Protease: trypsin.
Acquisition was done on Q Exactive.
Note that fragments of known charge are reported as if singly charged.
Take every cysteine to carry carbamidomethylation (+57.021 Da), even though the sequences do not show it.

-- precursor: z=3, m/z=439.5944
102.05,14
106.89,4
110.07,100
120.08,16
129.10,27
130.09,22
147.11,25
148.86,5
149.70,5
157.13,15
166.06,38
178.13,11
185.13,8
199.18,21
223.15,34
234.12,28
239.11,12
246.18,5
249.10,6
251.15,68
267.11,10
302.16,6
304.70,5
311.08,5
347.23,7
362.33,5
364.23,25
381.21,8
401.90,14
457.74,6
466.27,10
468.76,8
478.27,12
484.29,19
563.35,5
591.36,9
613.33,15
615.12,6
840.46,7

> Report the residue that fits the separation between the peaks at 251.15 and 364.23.
Subtraction gives 113.08, which matches the residue mass of leucine or isoleucine (L/I) (113.08).

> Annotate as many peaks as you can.
147.11 = y1 +K, 246.18 = y2 +V, 347.23 = y3 +T, 484.29 = y4 +H, 613.33 = y5 +E, 840.46 = y7 +NL, 401.90 = y10^3 +HII, 251.15 = b2 +IH, 364.23 = b3 +I, 591.36 = b5 +IN, 129.10 = y1-H2O, 130.09 = y1-NH3, 466.27 = y4-H2O, 468.76 = y8-NH3^2, 223.15 = a2, 239.11 = internal HT, 249.10 = internal EH-H2O, 267.11 = internal EH, 102.05 = immonium E, 110.07 = immonium H

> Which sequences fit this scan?
IHIINLEHTVK - 99%